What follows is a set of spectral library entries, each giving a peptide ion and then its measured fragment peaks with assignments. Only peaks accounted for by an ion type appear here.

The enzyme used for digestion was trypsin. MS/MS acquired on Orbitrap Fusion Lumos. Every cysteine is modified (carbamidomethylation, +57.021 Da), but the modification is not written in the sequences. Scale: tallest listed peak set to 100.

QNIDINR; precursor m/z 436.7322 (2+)
101.071 15 a1
158.092 7 y1-NH3
175.119 49 y1
225.098 34 b2-H2O
226.080 16 b2-NH3
243.109 7 b2
272.134 16 y2-NH3
289.161 29 y2
339.162 9 b3-NH3
402.245 80 y3
453.207 12 b4-H2O
500.248 8 y4-NH3
517.272 100 y4
630.356 45 y5
744.398 21 y6
Estimated confidence: strong
Competing matches: QNLDLNR [very weak]

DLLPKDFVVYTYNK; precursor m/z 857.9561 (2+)
129.102 11 y1-H2O
136.076 9 imm. Y
201.123 100 a2
229.118 68 b2
237.123 4 YT-CO internal
244.128 7 y2-NH3
261.155 17 y2
265.118 5 YT internal
342.202 3 b3
362.167 9 DFV internal
424.217 15 y3
525.266 29 y4
670.316 6 y5-H2O
688.331 58 y5
787.396 39 y6
886.463 16 y7
1033.528 20 y8
1148.567 26 y9
Estimated confidence: very strong

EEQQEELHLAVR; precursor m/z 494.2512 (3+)
101.071 24 imm. Q
102.055 14 a1
110.071 32 imm. H
175.118 31 y1
231.097 28 a2
240.097 27 EQ-H2O internal
241.081 49 b2-H2O
258.108 14 EQ internal
259.092 15 b2
274.186 13 y2
345.223 55 y3
369.138 35 b3-H2O
458.307 90 y4
538.794 29 y9-H2O 2+
595.366 57 y5
602.824 25 y10-H2O 2+
708.450 59 y6
819.483 27 y7-H2O
837.495 18 y7
948.522 51 y8-H2O
966.532 50 y8
1077.569 100 y9-NH3
1204.644 27 y10-H2O
1205.629 75 y10-NH3
Estimated confidence: very strong

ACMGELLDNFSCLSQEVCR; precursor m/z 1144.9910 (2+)
104.053 10 imm. M
175.118 29 y1
187.071 14 GE internal
189.070 8 MG internal
204.080 17 a2
232.074 66 b2
292.078 9 CM internal
335.152 29 y2
349.101 11 CMG internal
363.121 9 b3
434.220 32 y3
478.144 10 CMGE internal
549.181 20 b5
563.259 24 y4
634.269 11 a6
662.264 9 b6
691.322 24 y5
761.327 10 y6-NH3
778.349 86 y6
891.429 34 y7
1051.469 38 y8
1138.486 100 y9
1285.562 66 y10
1399.584 38 y11
1514.616 47 y12
1627.728 80 y13
Estimated confidence: very strong

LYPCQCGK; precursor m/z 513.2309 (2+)
129.102 3 y1-H2O
136.076 26 imm. Y
147.112 2 y1
230.095 2 PC-CO internal
249.159 26 a2
258.091 4 PC internal
277.155 3 b2
289.095 2 CQ internal
364.162 4 y3
456.686 2 y7 2+
474.211 2 y4-H2O
475.197 4 y4-NH3
492.224 6 y4
546.178 3 PCQC internal
603.203 1 PCQCG internal
635.230 2 y5-NH3
652.253 15 y5
732.278 1 y6-NH3
749.305 100 y6
912.361 1 y7
Estimated confidence: very strong